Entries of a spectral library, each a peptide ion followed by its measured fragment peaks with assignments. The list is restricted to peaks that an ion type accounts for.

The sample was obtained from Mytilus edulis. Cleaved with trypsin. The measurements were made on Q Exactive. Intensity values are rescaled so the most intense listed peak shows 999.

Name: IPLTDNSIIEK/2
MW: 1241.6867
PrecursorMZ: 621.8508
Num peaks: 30
86.0966 694 Imm-L/I
102.0552 56 Imm-E
129.1021 214 y(1)-H2O
130.0863 137 y(1)-NH3
147.1125 201 y(1)
183.1488 999 a(2)
211.1436 567 b(2)
215.1380 64 int. LT
258.1441 202 y(2)-H2O
276.1542 170 y(2)
312.1906 82 int. PLT
315.1628 54 int. NSI
389.2389 229 y(3)
418.1552 67 int. TDNS
427.2173 128 int. PLTD
502.3202 51 y(4)
556.2999 183 y(10)-H2O(2+)
565.3083 541 y(10)(2+)
589.3586 90 y(5)
628.2924 76 int. PLTDNS
703.3964 143 y(6)
723.3668 141 b(7)-H2O
724.3542 63 b(7)-NH3
741.3790 99 b(7)
818.4269 212 y(7)
854.4501 66 b(8)
919.4702 977 y(8)
1014.5393 59 y(9)-H2O
1032.5542 592 y(9)
1129.6022 201 y(10)
How sure: 0.99

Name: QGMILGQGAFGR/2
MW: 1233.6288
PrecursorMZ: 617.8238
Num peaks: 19
86.0966 999 Imm-L/I
101.0709 115 a(1)
104.0529 83 Imm-M
120.0806 253 Imm-F
129.0654 63 int. GA
143.1174 68 int. LG-CO
168.0760 87 b(2)-H2O
171.1120 80 int. LG
175.1183 170 y(1)
186.0865 141 b(2)
300.0992 82 b(3)-NH3
317.1268 151 b(3)
507.2668 134 y(5)
608.8107 116 precursor-H2O(2+)
635.3243 64 y(6)
692.3453 507 y(7)
805.4295 426 y(8)
918.5119 143 y(9)
1049.5522 93 y(10)
How sure: 0.99

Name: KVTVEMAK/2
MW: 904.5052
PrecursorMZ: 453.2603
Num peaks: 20
72.0813 111 Imm-V
74.0605 35 Imm-T
84.0448 52 Imm-E-H2O
84.0812 933 Imm-K-NH3
101.1075 52 a(1)
102.0553 50 Imm-E
104.0530 33 Imm-M
129.1023 999 y(1)-H2O
130.0864 88 y(1)-NH3
147.1127 138 y(1)
201.1238 66 y(2)-NH3
218.1504 89 y(2)
228.1706 34 b(2)
330.1662 81 int. TVE
349.1902 98 y(3)
444.7456 35 precursor-NH3(2+)
478.2330 63 y(4)
577.3006 41 y(5)
678.3494 211 y(6)
777.4176 104 y(7)
How sure: 0.99

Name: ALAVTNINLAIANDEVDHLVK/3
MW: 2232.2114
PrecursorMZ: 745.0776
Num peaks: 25
157.1333 781 a(2)
171.1127 106 int. AV
185.1282 999 b(2)
200.1390 180 int. NI-CO
216.0974 281 int. TN
228.1339 330 int. NI
251.1497 86 int. HL
256.1651 674 b(3)
299.1717 195 int. NLA
329.1813 126 int. TNI
341.2173 85 int. INL
342.1759 105 int. NIN
496.3233 384 y(4)
611.3498 212 y(5)
710.4153 122 y(6)
839.4595 183 y(7)
954.4914 149 y(8)
1068.5298 387 y(9)
1122.5404 107 y(10)-NH3
1139.5675 926 y(10)
1252.6530 567 y(11)
1306.6549 112 y(12)-NH3
1323.6909 600 y(12)
1436.7793 172 y(13)
1550.8169 248 y(14)
How sure: 0.99

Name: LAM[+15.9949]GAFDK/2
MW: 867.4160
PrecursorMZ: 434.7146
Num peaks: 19
84.0810 226 Imm-K-NH3
86.0966 999 Imm-L/I
88.0396 55 Imm-D
104.0529 41 Imm-M
120.0805 210 Imm-F
129.1019 325 y(1)-H2O
130.0861 116 y(1)-NH3
147.1123 170 y(1)
157.1331 256 a(2)
185.1278 100 b(2)
205.0629 31 int. M[+15.9949]G
262.1381 89 y(2)
276.0998 57 int. AM[+15.9949]G
409.2080 73 y(3)
537.2652 184 y(5)
620.3033 116 y(6)-CH4SO
684.2994 64 y(6)
691.3365 120 y(7)-CH4SO
755.3404 66 y(7)
How sure: 0.99

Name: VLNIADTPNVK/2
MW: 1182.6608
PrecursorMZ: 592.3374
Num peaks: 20
84.0808 192 Imm-K-NH3
86.0965 999 Imm-L/I
87.0553 80 Imm-N
129.1017 230 y(1)-H2O
130.0858 75 y(1)-NH3
147.1123 140 y(1)
185.1638 235 a(2)
189.0860 51 int. DT-CO
200.1380 154 int. LN-CO
212.1021 80 int. PN
213.1586 209 b(2)
217.0809 58 int. DT
228.1331 133 int. LN
311.1703 51 int. PNV
327.2004 155 b(3)
457.2758 208 y(4)
558.3237 131 y(5)
744.3829 246 y(7)
857.4764 88 y(8)
971.5120 141 y(9)
How sure: 0.99